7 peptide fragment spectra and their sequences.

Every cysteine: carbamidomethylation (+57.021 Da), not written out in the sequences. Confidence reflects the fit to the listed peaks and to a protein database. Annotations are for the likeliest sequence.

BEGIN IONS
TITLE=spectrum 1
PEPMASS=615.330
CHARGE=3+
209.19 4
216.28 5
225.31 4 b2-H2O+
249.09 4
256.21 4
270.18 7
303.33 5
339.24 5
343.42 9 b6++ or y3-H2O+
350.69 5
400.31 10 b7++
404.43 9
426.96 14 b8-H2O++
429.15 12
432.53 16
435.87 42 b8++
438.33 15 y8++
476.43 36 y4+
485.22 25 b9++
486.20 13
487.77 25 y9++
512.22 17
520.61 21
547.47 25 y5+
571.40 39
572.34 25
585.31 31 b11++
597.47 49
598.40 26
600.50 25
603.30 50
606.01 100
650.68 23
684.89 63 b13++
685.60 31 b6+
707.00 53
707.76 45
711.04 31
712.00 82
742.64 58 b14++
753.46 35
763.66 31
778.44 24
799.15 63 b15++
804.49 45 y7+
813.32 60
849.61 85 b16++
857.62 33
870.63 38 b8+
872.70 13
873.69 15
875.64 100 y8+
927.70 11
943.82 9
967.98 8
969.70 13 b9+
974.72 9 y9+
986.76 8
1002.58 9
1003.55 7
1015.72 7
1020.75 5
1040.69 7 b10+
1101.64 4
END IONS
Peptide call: NKTDLINAVAEQADLTK
P(correct): 99%

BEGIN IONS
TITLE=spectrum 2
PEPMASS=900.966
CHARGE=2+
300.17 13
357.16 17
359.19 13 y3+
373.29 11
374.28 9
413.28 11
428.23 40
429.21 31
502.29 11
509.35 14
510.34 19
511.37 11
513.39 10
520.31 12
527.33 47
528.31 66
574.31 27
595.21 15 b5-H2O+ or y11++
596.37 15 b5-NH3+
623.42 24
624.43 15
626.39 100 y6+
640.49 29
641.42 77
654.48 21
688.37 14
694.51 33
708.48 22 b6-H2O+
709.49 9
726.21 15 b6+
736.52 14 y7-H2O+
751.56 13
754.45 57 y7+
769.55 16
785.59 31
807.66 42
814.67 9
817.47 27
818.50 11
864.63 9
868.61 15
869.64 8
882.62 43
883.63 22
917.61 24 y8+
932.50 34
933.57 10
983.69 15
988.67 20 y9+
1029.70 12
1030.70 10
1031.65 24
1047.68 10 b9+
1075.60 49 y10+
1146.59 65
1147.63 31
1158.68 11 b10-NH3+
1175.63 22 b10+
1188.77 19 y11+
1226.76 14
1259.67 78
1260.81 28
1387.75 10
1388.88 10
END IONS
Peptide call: EQLNQLSAYQPGLSPR
P(correct): 90%

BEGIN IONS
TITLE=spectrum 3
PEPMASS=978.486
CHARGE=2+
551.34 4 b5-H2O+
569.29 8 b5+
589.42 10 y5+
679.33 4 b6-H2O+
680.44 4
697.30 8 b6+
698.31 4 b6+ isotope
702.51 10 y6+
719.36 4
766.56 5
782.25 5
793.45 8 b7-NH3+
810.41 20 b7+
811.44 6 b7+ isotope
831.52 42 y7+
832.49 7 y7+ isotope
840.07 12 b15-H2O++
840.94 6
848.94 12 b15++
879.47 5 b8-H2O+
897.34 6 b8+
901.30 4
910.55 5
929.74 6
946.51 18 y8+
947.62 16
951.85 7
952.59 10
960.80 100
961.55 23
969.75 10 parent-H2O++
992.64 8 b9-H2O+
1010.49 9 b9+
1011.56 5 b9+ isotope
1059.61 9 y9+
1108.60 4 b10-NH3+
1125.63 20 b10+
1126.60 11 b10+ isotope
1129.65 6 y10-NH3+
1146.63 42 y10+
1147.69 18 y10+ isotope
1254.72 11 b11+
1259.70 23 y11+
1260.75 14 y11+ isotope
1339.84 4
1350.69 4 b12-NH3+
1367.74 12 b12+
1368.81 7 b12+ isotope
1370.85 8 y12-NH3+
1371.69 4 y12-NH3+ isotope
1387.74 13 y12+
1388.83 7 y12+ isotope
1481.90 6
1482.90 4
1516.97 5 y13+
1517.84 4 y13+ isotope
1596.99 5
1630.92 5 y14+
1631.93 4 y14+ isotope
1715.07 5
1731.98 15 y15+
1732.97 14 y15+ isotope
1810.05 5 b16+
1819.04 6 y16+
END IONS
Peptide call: HSTNEQLSLDEINNTIK
P(correct): 99%

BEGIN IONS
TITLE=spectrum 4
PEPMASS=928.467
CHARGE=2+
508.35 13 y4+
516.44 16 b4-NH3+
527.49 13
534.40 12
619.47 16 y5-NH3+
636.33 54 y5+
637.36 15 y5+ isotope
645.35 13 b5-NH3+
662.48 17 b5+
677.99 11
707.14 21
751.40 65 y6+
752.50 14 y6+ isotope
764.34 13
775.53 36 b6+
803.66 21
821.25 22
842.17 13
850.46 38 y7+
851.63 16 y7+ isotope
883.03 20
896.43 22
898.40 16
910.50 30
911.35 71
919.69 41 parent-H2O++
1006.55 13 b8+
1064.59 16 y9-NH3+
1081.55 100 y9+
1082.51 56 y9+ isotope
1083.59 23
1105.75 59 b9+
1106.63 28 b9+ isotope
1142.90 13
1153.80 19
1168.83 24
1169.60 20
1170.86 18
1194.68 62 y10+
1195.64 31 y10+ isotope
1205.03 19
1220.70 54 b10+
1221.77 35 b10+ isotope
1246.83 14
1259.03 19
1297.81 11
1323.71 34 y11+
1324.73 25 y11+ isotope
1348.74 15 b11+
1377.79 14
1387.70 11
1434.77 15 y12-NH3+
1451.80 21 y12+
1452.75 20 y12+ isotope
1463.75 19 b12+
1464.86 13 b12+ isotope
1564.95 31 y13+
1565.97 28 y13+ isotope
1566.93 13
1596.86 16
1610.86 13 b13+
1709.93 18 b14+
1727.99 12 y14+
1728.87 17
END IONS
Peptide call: KYLQEICAVDQDFVK
P(correct): 99%

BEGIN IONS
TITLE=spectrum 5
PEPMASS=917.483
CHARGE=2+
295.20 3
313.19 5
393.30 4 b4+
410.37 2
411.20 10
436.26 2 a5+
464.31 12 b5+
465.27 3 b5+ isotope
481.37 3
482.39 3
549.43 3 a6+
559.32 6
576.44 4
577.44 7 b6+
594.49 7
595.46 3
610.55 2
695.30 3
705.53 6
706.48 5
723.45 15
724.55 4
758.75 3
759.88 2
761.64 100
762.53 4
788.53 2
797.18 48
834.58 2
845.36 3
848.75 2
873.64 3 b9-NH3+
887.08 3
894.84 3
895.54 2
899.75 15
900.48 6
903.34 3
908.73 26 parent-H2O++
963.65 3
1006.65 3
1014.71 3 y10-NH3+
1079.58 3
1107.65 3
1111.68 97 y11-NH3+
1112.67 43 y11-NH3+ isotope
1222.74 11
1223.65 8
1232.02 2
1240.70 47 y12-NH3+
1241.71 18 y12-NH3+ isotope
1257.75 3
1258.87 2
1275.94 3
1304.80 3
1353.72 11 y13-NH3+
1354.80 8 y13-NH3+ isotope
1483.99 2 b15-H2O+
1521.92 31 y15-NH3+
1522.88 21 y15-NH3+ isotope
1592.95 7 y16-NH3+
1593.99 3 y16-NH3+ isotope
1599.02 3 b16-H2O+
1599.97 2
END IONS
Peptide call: (-17.03)-QIAPAIEPSNGVDIIDAK
P(correct): 90%

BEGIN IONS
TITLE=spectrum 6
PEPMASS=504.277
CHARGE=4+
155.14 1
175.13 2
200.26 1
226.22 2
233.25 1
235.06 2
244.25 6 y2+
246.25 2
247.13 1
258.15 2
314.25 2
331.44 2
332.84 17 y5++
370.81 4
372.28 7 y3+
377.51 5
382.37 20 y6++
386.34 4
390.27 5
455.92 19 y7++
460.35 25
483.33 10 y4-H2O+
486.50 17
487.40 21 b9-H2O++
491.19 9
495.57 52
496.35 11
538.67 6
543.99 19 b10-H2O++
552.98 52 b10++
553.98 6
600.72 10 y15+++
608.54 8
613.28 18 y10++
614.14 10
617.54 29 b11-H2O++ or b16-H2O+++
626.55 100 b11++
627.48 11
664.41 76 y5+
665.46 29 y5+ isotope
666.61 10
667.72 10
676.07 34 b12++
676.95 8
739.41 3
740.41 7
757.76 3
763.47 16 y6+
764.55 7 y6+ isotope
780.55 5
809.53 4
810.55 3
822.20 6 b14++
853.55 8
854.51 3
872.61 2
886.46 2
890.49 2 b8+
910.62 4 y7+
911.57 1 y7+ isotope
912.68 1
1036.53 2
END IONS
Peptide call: SKKENTTTTLFVYEKPK
P(correct): 99%

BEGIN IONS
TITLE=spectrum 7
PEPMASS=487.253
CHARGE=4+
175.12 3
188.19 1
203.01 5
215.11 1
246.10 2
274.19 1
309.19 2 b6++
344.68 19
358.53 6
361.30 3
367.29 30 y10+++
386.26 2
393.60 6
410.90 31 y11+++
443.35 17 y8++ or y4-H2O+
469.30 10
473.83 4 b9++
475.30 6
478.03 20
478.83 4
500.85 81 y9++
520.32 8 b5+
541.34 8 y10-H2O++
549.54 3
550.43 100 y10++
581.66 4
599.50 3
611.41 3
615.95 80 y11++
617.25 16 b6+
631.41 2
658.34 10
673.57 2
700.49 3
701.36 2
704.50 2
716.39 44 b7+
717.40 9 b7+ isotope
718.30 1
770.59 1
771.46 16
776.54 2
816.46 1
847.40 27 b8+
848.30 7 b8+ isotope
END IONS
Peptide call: (-17.03)-QGTHLPVMVDVTHSTGRK
P(correct): 99%

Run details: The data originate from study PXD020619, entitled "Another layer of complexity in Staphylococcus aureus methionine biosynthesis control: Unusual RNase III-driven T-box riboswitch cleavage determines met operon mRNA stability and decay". The analysed material came from Staphylococcus aureus subsp. aureus str. Newman. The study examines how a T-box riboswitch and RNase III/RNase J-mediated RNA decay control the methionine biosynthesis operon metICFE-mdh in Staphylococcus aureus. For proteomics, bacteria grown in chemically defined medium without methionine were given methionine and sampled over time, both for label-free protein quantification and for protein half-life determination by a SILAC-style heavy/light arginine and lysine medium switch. The digesting enzyme was trypsin. MS2 resolution: low (0.5 m/z tolerance).